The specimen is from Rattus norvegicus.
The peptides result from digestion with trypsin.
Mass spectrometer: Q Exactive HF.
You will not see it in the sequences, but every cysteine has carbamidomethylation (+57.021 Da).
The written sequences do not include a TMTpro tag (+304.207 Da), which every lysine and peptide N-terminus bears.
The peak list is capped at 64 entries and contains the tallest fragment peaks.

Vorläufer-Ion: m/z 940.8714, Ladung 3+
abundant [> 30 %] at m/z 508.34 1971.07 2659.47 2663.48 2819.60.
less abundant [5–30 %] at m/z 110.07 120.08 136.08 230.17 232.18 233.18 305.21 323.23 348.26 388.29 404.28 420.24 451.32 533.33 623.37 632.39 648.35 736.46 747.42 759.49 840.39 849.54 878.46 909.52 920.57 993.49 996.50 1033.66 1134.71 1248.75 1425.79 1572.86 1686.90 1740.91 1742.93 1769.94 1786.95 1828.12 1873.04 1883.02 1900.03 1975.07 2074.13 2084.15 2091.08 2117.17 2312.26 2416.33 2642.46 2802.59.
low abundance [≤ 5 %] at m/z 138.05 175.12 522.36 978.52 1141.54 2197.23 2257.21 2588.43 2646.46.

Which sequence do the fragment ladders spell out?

The uncharged mass of the precursor at m/z 940.8714 (3+) is 2819.592 Da.

Start at 19.018 (water plus a proton) and follow the y series from the C-terminus:
y1 451.32: +432.30 = K(+304.21)
y2 508.34: +57.02 = G
y3 623.37: +115.03 = D
y4 736.46: +113.09 = L/I
y5 849.54: +113.08 = L/I
y6 920.57: +71.03 = A
y7 1033.66: +113.09 = L/I
y8 1134.71: +101.05 = T
y9 1248.75: +114.04 = N
y11 1828.12: +579.37 = tentatively F + K(+304.21), order unknown
Final y -> MH+: 992.48 = an unresolved gap

b ladder (N-terminus first), start = proton (1.007):
b1 404.28: +403.27 = V with the terminal +304.21
b2 533.33: +129.05 = E
b3 648.35: +115.02 = D
b4 747.42: +99.07 = V
b5 878.46: +131.04 = M
b6 993.49: +115.03 = D
b7 1425.79: +432.30 = K(+304.21)
b8 1572.86: +147.07 = F
b9 1686.90: +114.04 = N

The spectrum matches VEDVMDKFNTLAIIDGK, whose calculated mass is 2819.592 Da. Telling L from I takes more than these masses.

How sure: confident
Fragment matches: 120.08 [imm(F)]; 305.21 [tag ion]; 404.28 [b1]; 451.32 [y1]; 508.34 [y2]; 533.33 [b2]; 623.37 [y3]; 648.35 [b3]; 736.46 [y4]; 747.42 [b4]; 849.54 [y5]; 878.46 [b5]; 920.57 [y6]; 993.49 [b6]; 1033.66 [y7]; 1134.71 [y8]; 1248.75 [y9]; 1425.79 [b7]; 1572.86 [b8]; 1686.90 [b9]; 1769.94 [b10-H2O]; 1828.12 [y11]; 1883.02 [b11-H2O]